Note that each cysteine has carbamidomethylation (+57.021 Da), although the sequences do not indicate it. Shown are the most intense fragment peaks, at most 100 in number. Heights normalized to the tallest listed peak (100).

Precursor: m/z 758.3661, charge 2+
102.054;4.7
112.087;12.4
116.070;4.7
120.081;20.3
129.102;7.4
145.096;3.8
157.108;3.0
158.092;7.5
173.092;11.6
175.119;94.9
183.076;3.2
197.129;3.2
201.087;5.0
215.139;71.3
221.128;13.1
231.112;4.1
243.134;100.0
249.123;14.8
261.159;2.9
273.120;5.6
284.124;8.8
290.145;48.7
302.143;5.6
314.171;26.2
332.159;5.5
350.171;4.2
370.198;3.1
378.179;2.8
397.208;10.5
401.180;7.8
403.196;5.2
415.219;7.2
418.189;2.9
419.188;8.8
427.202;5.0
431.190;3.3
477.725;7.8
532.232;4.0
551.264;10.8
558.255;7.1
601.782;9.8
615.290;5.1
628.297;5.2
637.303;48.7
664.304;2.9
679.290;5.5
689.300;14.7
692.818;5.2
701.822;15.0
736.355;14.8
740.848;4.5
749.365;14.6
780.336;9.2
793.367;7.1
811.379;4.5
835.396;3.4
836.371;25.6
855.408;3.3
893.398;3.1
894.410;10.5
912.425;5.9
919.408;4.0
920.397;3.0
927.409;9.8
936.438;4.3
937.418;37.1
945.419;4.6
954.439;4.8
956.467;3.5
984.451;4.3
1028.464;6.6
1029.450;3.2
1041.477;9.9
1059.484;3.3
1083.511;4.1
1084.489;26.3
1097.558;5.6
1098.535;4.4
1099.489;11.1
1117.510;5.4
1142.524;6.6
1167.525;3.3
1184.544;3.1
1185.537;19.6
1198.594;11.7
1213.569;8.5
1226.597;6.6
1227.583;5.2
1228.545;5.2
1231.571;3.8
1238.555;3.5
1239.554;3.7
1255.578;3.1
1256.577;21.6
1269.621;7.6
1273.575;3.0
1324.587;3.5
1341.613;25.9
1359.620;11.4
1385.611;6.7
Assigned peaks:
  102.054 immonium E
  112.087 immonium R-NH3
  120.081 immonium F
  145.096 internal AT-CO
  157.108 y1-H2O
  158.092 y1-NH3
  173.092 internal AT
  175.119 y1
  183.076 internal EA-H2O
  201.087 internal EA
  215.139 a2
  221.128 internal TF-CO
  231.112 internal TF-H2O
  243.134 b2
  249.123 internal TF
  273.120 y2-NH3
  290.145 y2
  314.171 b3
  332.159 internal TFT-H2O
  350.171 internal TFT
  397.208 b4-H2O
  401.180 y3-H2O
  415.219 b4
  419.188 y3
  427.202 y6++
  477.725 y7++
  551.264 y8++
  558.255 y4-NH3
  601.782 y9++
  628.297 y10-H2O++
  637.303 y10++
  689.300 y5-NH3
  692.818 y11-H2O++
  701.822 y11++
  749.365 parent-H2O++
  835.396 y6-H2O
  836.371 y6-NH3
  936.438 y7-H2O
  937.418 y7-NH3
  954.439 y7
  1083.511 y8-H2O
  1084.489 y8-NH3
  1184.544 y9-H2O
  1185.537 y9-NH3
  1198.594 a10
  1226.597 b10
  1255.578 y10-H2O
  1256.577 y10-NH3
  1324.587 b11-NH3
  1341.613 b11
  1385.611 y11-NH3
Peptide matches:
- LEATFTFMREDR (99%)
Modified residues: none
Formula: C66H102N18O21S
Bonds covered: 9 of 11
Observed mass: 1514.718 Da
Order not fixed by the main ion series: F7-R9

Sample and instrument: Sample details: run type: standard. MS/MS fragmentation: HCD. Source: synthetic peptides.